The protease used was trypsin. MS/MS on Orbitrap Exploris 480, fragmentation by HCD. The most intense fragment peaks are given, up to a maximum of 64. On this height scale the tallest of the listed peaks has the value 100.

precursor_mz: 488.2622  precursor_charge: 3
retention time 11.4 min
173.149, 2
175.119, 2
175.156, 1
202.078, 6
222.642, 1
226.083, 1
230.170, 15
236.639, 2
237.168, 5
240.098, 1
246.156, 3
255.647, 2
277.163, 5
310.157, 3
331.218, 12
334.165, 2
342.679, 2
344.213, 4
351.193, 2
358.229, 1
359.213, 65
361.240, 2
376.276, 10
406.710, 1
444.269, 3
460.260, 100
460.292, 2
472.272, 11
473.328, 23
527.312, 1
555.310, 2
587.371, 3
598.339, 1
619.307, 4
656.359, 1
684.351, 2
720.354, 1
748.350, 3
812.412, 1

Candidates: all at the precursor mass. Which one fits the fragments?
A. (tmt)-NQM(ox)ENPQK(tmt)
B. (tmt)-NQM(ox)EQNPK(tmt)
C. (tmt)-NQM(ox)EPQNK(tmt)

Best fit: B
Count the b and y ions that match: 5 for A, 8 for B and 5 for C.

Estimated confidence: very high, 99%
Identified fragments: 230.170 whole tag | 237.168 y(2)++ | 344.213 b(1) | 376.276 y(1) | 472.272 b(2) | 473.328 y(2) | 555.310 b(3)-CH4SO | 587.371 y(3) | 619.307 b(3) | 684.351 b(4)-CH4SO | 720.354 a(4) | 748.350 b(4) | 812.412 b(5)-CH4SO